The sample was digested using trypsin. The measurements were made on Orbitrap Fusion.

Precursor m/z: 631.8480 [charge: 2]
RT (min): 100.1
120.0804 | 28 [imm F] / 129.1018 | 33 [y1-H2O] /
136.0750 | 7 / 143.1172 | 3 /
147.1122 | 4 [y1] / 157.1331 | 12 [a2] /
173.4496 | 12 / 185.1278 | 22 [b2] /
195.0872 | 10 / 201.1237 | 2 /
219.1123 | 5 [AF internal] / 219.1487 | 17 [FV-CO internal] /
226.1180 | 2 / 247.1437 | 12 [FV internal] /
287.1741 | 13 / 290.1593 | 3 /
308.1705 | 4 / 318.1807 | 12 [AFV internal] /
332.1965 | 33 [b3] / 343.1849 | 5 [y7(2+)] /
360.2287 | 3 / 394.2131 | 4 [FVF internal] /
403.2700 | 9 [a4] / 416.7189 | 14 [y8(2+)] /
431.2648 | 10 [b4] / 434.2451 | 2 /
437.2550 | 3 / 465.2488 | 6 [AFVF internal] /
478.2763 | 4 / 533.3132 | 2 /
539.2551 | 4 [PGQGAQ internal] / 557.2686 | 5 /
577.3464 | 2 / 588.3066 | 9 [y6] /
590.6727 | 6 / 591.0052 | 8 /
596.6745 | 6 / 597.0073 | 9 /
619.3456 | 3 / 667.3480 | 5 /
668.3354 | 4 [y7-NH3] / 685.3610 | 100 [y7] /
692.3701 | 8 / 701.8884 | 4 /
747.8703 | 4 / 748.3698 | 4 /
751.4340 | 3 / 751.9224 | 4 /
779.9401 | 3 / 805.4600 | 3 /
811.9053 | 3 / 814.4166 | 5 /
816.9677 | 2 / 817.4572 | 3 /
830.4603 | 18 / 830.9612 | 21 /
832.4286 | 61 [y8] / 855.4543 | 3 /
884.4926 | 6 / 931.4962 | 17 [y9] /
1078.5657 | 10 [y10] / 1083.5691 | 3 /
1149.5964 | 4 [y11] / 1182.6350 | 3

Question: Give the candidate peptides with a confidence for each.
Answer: IAFVFPGQGAQK
Posterior probability: 99%

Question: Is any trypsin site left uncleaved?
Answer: No missed cleavages.

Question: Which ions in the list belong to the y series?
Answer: y1, y6, y7, y8, y9, y10 and y11.

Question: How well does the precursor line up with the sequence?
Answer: theoretical_mz=631.8482; error=-0.4 ppm.